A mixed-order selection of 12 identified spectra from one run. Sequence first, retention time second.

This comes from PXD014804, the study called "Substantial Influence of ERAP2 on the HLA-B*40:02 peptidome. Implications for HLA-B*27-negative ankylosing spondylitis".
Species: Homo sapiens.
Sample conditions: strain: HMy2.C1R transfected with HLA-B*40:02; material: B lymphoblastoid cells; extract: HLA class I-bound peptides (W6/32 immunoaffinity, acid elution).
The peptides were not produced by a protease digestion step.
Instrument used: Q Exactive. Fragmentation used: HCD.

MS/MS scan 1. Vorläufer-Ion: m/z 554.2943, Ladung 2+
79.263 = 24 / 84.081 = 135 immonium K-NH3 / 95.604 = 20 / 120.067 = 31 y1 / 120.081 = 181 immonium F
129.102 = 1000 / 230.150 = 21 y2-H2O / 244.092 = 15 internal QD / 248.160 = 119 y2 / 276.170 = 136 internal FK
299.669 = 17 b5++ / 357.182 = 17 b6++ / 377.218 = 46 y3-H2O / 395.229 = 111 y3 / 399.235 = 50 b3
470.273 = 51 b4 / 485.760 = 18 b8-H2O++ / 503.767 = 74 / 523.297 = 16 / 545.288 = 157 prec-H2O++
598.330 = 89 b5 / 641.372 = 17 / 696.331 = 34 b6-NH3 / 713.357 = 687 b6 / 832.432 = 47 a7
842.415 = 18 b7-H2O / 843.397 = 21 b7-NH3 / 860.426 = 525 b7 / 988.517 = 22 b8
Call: REIAQDFKT
Confidence: 99%
Retention time: 40.3 min

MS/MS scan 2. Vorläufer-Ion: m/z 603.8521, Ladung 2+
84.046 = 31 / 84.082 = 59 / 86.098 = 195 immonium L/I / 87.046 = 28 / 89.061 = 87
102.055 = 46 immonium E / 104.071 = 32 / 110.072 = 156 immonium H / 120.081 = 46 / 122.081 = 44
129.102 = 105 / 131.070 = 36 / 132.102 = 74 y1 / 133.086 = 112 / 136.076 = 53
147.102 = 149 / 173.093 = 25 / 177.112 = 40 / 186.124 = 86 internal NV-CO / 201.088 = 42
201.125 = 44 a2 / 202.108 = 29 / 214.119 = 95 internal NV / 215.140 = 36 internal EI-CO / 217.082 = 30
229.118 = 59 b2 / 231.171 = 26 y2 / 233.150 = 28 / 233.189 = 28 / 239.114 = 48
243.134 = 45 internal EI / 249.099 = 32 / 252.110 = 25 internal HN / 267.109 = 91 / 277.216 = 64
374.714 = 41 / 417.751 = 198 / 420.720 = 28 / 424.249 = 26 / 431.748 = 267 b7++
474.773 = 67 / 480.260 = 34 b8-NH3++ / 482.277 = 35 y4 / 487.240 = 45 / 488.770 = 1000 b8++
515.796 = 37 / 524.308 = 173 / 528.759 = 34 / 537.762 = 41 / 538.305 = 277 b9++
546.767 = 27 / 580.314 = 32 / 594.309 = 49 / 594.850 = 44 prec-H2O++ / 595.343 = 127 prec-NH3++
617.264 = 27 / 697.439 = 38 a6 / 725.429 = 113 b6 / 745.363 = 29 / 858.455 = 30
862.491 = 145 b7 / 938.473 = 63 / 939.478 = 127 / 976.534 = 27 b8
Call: VEIRNLHNVL
Confidence: 99%
Retention time: 62.4 min

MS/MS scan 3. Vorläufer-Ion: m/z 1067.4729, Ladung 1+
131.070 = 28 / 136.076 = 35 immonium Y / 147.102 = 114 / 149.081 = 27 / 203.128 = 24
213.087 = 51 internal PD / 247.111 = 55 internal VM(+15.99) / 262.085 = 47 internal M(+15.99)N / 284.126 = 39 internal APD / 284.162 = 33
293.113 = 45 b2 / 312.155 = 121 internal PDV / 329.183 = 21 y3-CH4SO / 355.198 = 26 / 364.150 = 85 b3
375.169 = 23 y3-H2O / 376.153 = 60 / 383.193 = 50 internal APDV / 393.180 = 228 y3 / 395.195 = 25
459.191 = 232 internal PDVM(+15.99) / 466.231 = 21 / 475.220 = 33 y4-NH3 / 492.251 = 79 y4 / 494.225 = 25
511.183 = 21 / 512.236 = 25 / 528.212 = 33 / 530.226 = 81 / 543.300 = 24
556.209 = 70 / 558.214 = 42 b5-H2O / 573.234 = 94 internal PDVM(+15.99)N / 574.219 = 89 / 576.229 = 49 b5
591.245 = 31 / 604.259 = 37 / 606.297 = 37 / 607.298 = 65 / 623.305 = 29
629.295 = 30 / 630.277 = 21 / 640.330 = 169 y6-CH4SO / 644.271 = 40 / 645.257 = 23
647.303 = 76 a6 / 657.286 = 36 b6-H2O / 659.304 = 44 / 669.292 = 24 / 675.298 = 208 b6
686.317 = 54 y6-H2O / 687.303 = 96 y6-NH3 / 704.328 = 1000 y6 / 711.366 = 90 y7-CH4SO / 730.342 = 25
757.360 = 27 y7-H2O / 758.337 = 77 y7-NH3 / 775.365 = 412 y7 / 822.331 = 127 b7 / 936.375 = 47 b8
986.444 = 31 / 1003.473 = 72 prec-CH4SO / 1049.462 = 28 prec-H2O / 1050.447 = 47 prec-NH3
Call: YEAPDVM(+15.99)NL
Confidence: 99%
Retention time: 68.4 min

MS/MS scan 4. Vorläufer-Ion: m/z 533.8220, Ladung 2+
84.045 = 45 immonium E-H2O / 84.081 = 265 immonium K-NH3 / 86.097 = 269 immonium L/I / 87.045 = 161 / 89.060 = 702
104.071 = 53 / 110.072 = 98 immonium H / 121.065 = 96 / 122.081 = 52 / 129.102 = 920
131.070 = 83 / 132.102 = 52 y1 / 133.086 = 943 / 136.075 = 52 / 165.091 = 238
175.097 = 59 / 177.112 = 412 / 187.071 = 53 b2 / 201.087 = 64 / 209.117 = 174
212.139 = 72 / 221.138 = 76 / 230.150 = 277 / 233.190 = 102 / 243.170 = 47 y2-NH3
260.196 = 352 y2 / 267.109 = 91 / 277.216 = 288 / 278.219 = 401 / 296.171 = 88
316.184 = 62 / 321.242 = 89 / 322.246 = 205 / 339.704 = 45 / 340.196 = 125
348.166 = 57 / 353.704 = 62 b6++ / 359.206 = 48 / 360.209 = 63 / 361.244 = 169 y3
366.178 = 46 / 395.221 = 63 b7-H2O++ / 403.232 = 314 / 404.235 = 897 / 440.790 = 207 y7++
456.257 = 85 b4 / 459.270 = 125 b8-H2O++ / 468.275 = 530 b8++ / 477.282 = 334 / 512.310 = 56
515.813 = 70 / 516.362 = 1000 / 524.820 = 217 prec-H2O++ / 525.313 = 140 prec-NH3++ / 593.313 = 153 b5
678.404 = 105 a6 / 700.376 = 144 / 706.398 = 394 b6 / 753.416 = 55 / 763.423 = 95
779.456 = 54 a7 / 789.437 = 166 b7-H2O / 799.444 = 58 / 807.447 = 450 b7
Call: GELRHITKL
Confidence: 99%
Retention time: 37.1 min

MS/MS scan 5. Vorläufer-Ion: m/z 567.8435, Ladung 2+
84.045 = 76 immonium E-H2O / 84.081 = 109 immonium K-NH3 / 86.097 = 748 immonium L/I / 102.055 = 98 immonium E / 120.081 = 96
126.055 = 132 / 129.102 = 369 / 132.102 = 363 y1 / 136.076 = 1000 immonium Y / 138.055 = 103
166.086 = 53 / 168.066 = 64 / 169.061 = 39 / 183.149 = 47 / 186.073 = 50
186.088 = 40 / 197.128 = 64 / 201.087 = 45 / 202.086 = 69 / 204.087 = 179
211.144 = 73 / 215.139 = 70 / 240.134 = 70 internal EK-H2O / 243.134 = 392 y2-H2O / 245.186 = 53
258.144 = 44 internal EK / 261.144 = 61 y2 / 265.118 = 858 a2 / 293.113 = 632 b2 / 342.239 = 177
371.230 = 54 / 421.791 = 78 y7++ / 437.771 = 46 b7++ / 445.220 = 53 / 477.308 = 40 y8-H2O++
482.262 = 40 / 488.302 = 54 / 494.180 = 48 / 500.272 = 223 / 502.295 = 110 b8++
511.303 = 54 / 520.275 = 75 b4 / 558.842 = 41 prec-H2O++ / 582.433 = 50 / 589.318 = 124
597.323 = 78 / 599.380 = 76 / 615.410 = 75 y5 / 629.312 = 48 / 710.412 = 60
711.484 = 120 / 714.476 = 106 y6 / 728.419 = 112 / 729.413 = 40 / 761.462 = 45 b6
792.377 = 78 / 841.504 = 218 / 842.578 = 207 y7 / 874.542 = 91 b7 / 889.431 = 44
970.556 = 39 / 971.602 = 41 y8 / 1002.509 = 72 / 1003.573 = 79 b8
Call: YEKVKLLEI
Confidence: 99%
Probable co-eluting peptide: YEIEKEPLL [z=2] - 245.186 y2; 342.239 y3; 599.380 y5; 728.419 y6; 792.377 b6; 841.504 y7; 889.431 b7; 1002.509 b8
Retention time: 70.7 min

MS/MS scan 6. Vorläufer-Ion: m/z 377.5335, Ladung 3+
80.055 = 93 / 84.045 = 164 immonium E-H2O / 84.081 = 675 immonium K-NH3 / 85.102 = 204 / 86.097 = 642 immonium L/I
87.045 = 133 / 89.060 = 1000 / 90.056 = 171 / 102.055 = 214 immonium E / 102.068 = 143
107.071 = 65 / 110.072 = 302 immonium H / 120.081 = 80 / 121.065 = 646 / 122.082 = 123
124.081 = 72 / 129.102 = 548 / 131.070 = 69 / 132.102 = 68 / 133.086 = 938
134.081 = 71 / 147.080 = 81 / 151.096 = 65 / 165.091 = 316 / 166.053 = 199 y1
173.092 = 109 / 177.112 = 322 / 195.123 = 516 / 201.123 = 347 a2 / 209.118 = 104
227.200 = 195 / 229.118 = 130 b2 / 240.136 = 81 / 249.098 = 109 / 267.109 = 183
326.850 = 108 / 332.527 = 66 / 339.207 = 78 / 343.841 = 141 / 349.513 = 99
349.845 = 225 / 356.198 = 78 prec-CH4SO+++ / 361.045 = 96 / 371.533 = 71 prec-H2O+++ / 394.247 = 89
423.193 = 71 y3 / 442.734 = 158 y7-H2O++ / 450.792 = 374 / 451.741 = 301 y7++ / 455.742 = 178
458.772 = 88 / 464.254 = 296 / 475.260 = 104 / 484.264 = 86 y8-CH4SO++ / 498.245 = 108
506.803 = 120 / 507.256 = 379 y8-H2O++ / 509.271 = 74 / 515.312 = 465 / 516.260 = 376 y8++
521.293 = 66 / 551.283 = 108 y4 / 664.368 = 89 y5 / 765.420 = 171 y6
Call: VEHTIKKEM(+15.99)
Confidence: 99%
Retention time: 11.8 min

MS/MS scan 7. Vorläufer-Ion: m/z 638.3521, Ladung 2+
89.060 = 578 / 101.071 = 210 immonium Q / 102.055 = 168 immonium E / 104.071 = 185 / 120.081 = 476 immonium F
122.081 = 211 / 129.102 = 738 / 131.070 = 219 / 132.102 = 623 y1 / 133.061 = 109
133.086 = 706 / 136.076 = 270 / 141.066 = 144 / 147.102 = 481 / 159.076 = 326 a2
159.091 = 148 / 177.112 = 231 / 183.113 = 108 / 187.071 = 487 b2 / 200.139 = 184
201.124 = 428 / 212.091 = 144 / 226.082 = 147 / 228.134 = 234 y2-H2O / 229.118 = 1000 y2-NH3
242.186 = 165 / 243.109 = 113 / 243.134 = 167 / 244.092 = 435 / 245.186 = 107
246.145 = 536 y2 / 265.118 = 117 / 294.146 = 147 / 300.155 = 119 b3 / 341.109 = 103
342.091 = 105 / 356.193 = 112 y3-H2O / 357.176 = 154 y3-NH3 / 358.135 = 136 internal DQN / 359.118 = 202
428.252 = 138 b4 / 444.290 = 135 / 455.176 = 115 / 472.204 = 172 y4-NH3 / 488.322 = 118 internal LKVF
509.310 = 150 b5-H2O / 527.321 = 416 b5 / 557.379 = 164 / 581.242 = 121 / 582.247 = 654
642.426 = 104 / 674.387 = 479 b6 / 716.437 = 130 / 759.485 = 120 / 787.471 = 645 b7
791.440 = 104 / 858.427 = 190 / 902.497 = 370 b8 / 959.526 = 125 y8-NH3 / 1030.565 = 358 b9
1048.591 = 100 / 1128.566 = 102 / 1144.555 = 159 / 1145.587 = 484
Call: GELKVFIDQNL
Confidence: 99%
Retention time: 85.8 min

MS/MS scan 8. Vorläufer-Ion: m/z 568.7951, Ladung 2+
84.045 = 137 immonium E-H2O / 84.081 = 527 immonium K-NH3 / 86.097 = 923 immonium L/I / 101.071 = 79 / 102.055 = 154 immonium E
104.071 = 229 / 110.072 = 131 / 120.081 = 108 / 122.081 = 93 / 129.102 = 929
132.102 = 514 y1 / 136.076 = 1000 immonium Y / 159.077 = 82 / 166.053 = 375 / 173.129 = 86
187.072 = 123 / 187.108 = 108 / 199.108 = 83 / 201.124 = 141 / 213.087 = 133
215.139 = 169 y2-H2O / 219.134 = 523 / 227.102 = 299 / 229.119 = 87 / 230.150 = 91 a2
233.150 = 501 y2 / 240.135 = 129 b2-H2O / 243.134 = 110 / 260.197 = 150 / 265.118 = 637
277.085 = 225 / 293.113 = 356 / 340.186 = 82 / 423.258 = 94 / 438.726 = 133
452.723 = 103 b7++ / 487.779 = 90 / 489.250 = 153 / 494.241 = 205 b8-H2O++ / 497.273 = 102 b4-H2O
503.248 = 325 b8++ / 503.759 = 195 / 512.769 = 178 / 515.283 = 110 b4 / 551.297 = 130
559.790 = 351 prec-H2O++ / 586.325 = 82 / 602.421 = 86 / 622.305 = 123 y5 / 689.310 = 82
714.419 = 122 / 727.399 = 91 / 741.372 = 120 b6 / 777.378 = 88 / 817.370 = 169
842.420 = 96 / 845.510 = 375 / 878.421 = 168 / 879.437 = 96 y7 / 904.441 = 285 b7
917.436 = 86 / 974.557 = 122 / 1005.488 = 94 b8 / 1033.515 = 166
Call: KEKEPEYTL
Confidence: 99%
Probable co-eluting peptide: YENEKLTKL [z=2] - 260.197 y2; 293.113 b2; 602.421 y5; 777.378 b6; 845.510 y7; 878.421 b7; 974.557 y8
Retention time: 42.9 min

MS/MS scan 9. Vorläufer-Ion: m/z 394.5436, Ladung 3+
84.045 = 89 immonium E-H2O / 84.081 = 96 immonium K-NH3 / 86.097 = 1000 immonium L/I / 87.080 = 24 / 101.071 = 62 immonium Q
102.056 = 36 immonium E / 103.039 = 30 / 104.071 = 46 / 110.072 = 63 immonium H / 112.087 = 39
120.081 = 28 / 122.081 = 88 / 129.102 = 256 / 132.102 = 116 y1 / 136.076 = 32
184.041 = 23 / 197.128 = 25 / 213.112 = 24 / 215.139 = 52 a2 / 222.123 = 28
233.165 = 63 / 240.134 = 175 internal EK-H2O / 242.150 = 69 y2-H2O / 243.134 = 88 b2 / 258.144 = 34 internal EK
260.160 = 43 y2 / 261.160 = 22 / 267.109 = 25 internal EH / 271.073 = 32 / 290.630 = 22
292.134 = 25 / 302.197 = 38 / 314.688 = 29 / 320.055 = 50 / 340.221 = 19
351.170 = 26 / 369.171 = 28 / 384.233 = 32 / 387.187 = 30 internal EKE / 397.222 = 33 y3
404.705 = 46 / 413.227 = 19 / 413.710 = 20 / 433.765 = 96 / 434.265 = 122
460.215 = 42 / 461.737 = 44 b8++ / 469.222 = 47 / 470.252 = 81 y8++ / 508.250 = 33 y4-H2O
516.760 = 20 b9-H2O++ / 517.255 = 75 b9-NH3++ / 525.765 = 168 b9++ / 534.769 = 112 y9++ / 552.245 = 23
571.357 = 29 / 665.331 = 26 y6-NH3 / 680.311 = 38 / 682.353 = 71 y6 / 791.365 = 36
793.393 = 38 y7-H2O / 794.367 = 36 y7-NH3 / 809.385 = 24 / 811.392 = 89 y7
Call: IEKEGVEHQL
Confidence: 99%
Retention time: 34.4 min

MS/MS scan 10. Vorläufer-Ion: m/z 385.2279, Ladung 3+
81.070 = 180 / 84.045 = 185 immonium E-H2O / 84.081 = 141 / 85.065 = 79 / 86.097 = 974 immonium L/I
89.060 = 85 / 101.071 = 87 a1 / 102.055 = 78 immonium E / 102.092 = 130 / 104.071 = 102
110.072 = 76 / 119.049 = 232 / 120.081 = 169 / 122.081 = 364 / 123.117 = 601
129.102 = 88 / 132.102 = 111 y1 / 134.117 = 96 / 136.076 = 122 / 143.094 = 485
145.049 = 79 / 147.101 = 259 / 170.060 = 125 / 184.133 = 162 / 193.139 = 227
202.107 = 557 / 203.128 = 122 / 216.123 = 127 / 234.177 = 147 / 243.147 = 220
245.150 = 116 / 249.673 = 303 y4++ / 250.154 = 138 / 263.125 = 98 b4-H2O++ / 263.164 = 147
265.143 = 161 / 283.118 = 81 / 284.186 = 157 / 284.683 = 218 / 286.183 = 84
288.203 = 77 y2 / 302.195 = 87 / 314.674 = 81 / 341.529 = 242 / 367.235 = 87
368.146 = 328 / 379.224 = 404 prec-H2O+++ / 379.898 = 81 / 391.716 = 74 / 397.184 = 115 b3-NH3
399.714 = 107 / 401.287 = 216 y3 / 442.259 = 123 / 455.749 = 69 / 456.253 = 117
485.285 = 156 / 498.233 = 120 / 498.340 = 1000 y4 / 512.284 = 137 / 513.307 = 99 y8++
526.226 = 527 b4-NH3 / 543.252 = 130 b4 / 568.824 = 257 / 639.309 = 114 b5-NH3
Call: QERELPLRL
Confidence: 99%
Retention time: 64.1 min

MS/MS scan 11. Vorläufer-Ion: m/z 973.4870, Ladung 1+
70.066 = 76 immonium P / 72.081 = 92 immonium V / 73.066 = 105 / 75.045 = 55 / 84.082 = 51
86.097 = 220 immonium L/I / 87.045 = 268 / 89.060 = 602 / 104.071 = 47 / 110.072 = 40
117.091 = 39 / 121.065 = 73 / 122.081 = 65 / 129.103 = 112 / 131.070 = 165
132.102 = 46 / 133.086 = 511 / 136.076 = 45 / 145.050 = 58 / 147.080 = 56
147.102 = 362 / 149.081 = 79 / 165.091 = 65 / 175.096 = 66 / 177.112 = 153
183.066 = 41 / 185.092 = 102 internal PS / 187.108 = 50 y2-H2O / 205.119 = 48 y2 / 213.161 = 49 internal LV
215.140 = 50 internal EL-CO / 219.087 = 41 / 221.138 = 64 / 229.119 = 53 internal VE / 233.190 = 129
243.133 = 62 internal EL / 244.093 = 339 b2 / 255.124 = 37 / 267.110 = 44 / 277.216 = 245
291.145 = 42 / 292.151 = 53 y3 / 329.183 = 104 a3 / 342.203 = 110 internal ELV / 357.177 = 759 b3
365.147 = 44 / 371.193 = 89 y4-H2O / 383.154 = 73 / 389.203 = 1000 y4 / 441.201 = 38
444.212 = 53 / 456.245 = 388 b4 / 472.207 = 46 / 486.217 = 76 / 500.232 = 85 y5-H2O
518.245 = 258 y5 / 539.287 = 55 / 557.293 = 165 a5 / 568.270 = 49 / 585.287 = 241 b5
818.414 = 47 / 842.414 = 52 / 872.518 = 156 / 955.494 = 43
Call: NELVEPSSV
Confidence: 99%
Retention time: 55.7 min

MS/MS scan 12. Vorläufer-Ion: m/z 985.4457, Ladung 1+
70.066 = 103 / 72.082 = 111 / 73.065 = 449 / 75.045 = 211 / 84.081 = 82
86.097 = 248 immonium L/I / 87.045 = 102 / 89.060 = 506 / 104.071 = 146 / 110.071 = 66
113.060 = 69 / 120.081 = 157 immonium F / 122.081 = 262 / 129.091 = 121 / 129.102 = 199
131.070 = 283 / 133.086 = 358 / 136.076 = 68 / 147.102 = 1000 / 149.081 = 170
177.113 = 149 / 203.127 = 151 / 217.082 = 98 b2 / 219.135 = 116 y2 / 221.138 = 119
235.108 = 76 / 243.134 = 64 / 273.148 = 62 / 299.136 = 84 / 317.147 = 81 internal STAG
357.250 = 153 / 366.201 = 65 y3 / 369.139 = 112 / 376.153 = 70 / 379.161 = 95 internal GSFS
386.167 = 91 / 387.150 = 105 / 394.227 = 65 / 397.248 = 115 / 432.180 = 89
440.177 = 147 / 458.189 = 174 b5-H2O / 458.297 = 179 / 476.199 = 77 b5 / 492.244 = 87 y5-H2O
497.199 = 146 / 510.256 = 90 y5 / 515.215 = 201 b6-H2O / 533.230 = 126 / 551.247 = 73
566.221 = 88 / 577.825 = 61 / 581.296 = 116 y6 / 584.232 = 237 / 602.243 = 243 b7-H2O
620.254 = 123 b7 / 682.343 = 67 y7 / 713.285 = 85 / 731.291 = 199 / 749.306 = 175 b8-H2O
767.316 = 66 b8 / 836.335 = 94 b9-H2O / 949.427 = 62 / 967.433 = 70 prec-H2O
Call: SESTAGSFSL
Confidence: 99%
Retention time: 69.5 min